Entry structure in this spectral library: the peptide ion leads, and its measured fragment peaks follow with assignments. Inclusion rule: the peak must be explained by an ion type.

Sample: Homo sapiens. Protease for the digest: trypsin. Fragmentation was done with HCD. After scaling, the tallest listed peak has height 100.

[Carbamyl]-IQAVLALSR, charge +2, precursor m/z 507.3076
262.15 / 13% <y2>;
285.15 / 45% <b2>;
339.17 / 10% <b3-NH3>;
356.19 / 47% <b3>;
375.24 / 13% <y3>;
420.26 / 23% <y8-H2O++>;
446.27 / 40% <y4>;
455.26 / 15% <b4>;
559.35 / 84% <y5>;
658.42 / 51% <y6>;
729.46 / 100% <y7>;
840.49 / 9% <y8-NH3>;
857.52 / 32% <y8>
Match probability: 0.99

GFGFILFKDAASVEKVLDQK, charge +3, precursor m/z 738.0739
120.08 / 100% <immonium F>;
129.10 / 86% <y1-H2O>;
130.09 / 13% <y1-NH3>;
147.11 / 15% <y1>;
177.10 / 60% <a2>;
205.10 / 27% <b2>;
257.16 / 23% <y2-H2O>;
258.14 / 37% <y2-NH3>;
262.12 / 32% <b3>;
275.17 / 21% <y2>;
318.18 / 14% <internal GFI>;
381.19 / 22% <a4>;
390.20 / 13% <y3>;
409.19 / 9% <b4>;
503.28 / 11% <y4>;
602.35 / 13% <y5>;
730.45 / 11% <y6>;
859.49 / 8% <y7>;
1045.60 / 9% <y9>;
1302.68 / 8% <y12>
Match probability: 0.99

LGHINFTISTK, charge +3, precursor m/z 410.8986
110.07 / 36% <immonium H>;
120.08 / 100% <immonium F>;
129.10 / 33% <y1-H2O>;
130.09 / 28% <y1-NH3>;
147.11 / 50% <y1>;
167.09 / 10% <internal GH-CO>;
195.09 / 39% <internal GH>;
230.15 / 10% <y2-H2O>;
248.16 / 41% <y2>;
290.16 / 6% <b3-H2O>;
308.17 / 44% <b3>;
317.18 / 7% <y3-H2O>;
335.19 / 89% <y3>;
393.26 / 7% <a4>;
421.25 / 12% <b4>;
422.21 / 16% <internal GHIN>;
448.28 / 57% <y4>;
518.27 / 9% <b5-NH3>;
535.30 / 31% <b5>;
549.32 / 29% <y5>;
654.37 / 7% <a6>;
682.37 / 15% <b6>;
765.41 / 6% <b7-H2O>;
783.42 / 7% <b7>;
810.44 / 10% <y7>
Match probability: 0.99

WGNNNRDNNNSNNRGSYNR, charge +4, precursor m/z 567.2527
112.09 / 5% <immonium R-NH3>;
136.08 / 9% <immonium Y>;
159.09 / 66% <immonium W>;
175.12 / 19% <y1>;
534.25 / 9% <y9++>;
562.99 / 9% <precursor-NH3++++>;
591.27 / 16% <y10++>;
596.28 / 14% <y5>;
636.95 / 10% <y16+++>;
637.29 / 15% <y16+++ 13C>;
648.30 / 8% <y11++>;
674.97 / 19% <y17+++>;
693.97 / 100% <y18+++>;
705.32 / 11% <y12++>;
849.40 / 4% <y7-NH3>
Match probability: 0.99